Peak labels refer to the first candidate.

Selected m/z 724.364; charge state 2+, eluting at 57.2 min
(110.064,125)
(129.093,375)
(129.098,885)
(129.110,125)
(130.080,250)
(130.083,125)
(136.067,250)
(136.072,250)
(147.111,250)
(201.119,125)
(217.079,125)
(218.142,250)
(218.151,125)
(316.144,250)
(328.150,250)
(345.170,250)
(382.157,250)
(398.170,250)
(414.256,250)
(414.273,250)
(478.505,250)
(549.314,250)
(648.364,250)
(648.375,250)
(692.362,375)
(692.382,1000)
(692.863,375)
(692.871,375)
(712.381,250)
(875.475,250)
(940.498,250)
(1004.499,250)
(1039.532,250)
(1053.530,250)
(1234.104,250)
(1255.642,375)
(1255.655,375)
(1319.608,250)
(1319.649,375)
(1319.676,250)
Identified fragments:
147.111  y1 +K
218.151  y2 +A
549.314  y5 +AM(+15.99)L
712.381  y6 +Y
1319.608  y11
414.273  y4-64
648.375  y6-64
328.150  b3-17
692.362  prec-64^2
692.863  prec-64^2+i
Top candidate: KSEVEYYAM(+15.99)LAK
Certainty: 90%
Calculated mass: 1446.7065 Da; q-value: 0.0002; Protein match: Ribosomal protein eL8/eL30/eS12/Gadd45 domain-containing protein (CHLRE_10g420750v5, A8ICT1); Protein's organism: Chlamydomonas reinhardtii; Precursor neutral mass: 1446.713 Da; Residues whose order the peaks leave open: S2-Y6, A8-L10

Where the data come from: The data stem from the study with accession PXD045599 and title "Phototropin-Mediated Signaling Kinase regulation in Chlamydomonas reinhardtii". The material is from Chlamydomonas reinhardtii. Digestion was done with trypsin. Mass spectrometer used: TripleTOF 5600.